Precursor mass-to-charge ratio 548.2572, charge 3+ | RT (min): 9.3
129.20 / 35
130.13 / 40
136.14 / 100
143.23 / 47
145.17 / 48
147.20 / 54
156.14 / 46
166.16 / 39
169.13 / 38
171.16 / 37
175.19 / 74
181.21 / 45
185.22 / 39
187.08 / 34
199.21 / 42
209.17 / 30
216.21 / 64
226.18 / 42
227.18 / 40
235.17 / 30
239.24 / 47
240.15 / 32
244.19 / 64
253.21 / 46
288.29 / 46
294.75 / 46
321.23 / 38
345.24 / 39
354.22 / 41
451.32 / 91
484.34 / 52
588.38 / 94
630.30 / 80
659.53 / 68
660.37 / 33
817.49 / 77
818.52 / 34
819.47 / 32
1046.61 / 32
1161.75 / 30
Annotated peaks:
y1 +R: 175.19
y2 +L: 288.29
y3 +Y: 451.32
y4 +H: 588.38
y4²⁺: 294.75
y5 +A: 659.53
y7 +GT: 817.49
y9 +TQ: 1046.61
y10 +D: 1161.75
b2 +NE: 244.19
b3 +T: 345.24
a2: 216.21
b2-H2O or y3²⁺: 226.18
imm. Y: 136.14
y5 13C: 660.37
y7 13C: 818.52
Best candidate: NETHDTQGTAHYLR
Probability: 99%
Formula: C68H103N23O25 | Theoretical neutral mass: 1641.7495 Da | Cleavages seen: 10 of 13 | Organism: Apis mellifera

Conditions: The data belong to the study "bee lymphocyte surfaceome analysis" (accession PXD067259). Taxon: Apis mellifera. Recorded for this sample: material: hemocytes; extract: cell-surface tryptic shaving peptides. Proteolysis was carried out with trypsin. Precursors were fragmented using HCD; instrument: Orbitrap Exploris 240. Fragments were measured at unit resolution, so match them within 0.5 m/z.